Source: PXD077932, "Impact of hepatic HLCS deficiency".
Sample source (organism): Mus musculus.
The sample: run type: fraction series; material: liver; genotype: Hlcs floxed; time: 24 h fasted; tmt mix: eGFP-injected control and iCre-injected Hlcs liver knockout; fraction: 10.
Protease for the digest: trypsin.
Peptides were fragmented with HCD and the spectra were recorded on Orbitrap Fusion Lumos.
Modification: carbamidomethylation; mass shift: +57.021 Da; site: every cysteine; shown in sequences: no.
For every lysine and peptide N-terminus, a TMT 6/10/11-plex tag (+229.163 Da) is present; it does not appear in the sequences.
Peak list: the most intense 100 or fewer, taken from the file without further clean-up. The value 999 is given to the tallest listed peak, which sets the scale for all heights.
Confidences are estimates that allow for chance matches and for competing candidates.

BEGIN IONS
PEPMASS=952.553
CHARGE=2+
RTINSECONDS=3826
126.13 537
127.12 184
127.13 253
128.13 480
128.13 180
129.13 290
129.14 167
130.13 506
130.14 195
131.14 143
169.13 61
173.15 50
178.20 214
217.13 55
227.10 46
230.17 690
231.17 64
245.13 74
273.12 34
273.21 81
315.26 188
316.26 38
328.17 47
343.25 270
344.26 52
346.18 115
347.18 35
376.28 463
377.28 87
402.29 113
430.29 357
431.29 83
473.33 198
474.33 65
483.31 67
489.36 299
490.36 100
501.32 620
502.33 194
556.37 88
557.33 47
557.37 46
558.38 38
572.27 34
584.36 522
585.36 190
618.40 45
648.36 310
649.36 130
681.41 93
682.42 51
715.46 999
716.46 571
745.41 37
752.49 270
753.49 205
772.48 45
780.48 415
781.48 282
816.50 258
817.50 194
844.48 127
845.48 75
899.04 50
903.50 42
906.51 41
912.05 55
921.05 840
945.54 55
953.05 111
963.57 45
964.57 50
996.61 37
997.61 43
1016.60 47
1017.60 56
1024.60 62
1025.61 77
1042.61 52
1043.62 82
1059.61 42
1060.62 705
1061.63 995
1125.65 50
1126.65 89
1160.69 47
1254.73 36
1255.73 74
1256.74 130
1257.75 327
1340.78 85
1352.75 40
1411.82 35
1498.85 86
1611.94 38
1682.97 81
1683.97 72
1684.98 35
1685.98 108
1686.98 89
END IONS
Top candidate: LSAM[Oxidation]PVPFTPELK
Estimated probability: 99%
Mods: oxidation on M4
Chemical formula: C83[13C]8H148N16[15N]2O23S
Share of listed intensity explained: 72%
Bond coverage: 12 of 12
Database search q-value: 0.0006
Protein: High mobility group nucleosome-binding domain-containing protein 5 (Hmgn5, Q9JL35)
Protein positions: 21-33
Species: Mus musculus
Residues the ladder does not order: none
Fragment ions:
* 376.28 = y1
* 489.36 = y2
* 618.40 = y3
* 715.46 = y4
* 816.50 = y5
* 963.57 = y6
* 1060.62 = y7
* 1256.74 = y9
* 343.25 = b1
* 430.29 = b2
* 501.32 = b3
* 648.36 = b4
* 745.41 = b5
* 844.48 = b6
* 1042.61 = y7-H2O
* 483.31 = b3-H2O
* 584.36 = b4-CH4SO
* 681.41 = b5-CH4SO
* 780.48 = b6-CH4SO
* 1024.60 = b8-CH4SO
* 1125.65 = b9-CH4SO
* 315.26 = a1
* 402.29 = a2
* 473.33 = a3
* 217.13 = internal PF-CO
* 227.10 = internal PE
* 245.13 = internal PF
* 328.17 = internal PFT-H2O
* 346.18 = internal PFT
* 572.27 = internal PFTPE
* 230.17 = whole tag
* 126.13 = reporter ion
* 127.12 = reporter ion
* 127.13 = reporter ion
* 128.13 = reporter ion
* 128.13 = reporter ion
* 129.13 = reporter ion
* 129.14 = reporter ion
* 130.13 = reporter ion
* 130.14 = reporter ion
* 131.14 = reporter ion
* 231.17 = whole tag 13C
* 316.26 = a1 13C
* 344.26 = b1 13C
* 347.18 = internal PFT 13C
* 377.28 = y1 13C
* 431.29 = b2 13C
* 474.33 = a3 13C
* 490.36 = y2 13C
* 502.33 = b3 13C
* 585.36 = b4-CH4SO 13C
* 649.36 = b4 13C
* 682.42 = b5-CH4SO 13C
* 716.46 = y4 13C
* 781.48 = b6-CH4SO 13C
* 817.50 = y5 13C
* 845.48 = b6 13C
* 964.57 = y6 13C
* 1025.61 = b8-CH4SO 13C